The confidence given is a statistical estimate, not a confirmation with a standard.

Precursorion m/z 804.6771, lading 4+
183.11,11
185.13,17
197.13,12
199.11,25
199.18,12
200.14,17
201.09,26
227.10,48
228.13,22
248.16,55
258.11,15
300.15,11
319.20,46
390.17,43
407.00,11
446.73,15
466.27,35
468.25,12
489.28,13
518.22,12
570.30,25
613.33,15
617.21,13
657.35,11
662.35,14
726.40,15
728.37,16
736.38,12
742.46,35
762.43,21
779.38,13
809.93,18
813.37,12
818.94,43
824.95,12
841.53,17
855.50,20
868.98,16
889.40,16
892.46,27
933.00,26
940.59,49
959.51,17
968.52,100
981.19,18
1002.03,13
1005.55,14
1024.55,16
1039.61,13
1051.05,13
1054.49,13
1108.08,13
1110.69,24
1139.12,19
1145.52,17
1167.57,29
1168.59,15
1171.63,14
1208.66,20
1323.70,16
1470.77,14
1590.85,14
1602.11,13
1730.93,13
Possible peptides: {"AGFPEYFKNLIAEVNASRPTAVNLFFATK": "90%"}
Chemical formula: C151H227N37O41 | Share of listed intensity explained: 38% | Bonds covered: 12 of 28 | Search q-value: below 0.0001 | From protein: Methylthioribose-1-phosphate isomerase (mtnA, Q8KBH1) | Protein positions: 70-98 | Species: Chlorobaculum tepidum | Measured neutral mass: 3214.679 Da | Residues whose order the peaks leave open: A1-F3, P4-N9, E13-V14, N15-A16, S17-R18, P19-L24, T28-K29
Marked peaks: 968.52 (y18 2+), 248.16 (y2), 319.20 (y3), 818.94 (y15 2+), 390.17 (PEY internal), 466.27 (y4), 1167.57 (b10), 933.00 (y17 2+), 1208.66 (y11), 809.93 (y15-H2O 2+), 959.51 (y18-H2O 2+), 613.33 (y5), 726.40 (y13 2+), 1470.77 (y26 2+), 779.38 (PEYFKN internal), 1054.49 (b9), 300.15 (AEV internal)

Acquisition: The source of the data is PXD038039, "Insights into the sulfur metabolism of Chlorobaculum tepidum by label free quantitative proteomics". This one is from Chlorobaculum tepidum TLS. Conditions of this sample: material: whole cell lysate; time: 20 hours post incubation. Proteins were proteolysed with trypsin. Ion dissociation was performed by HCD.